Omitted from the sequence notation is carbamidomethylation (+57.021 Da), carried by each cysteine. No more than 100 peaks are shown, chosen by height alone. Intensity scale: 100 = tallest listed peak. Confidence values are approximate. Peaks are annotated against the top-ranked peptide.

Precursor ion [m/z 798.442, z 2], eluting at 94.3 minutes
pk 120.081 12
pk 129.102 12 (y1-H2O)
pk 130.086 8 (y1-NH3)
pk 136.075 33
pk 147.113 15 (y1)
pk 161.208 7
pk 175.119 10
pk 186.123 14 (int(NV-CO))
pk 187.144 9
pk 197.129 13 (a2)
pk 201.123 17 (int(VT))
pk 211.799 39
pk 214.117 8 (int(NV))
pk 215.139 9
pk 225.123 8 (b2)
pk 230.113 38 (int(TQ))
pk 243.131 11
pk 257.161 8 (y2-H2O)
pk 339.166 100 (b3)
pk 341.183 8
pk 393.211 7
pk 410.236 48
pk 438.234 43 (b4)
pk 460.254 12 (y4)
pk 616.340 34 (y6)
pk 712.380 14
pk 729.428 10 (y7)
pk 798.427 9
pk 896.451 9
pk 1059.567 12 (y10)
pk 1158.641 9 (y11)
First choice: [Gln->pyro-Glu]-QLNVVTTQLGVNAQK (confidence 99%)
Mods: cyclisation to pyroglutamate on the N-terminus
Molecular formula: C69H118N20O23
Calculated mass: 1594.8679 Da
Matched intensity: 62%
Backbone bonds with an ion: 8 of 14
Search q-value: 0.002
Precursor neutral mass: 1594.869 Da

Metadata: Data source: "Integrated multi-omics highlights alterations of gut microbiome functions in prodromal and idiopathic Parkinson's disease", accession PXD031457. Fecal proteins reduced (DTT), alkylated (iodoacetamide), SP3 bead clean-up, trypsin digestion, two peptide elution fractions; nanoLC on Acclaim PepMap C18 coupled via TriVersa NanoMate to Q Exactive HF, full MS 350-1550 m/z at 120,000 resolution, label-free. Digestion was done with trypsin. The peptides were measured on Q Exactive HF.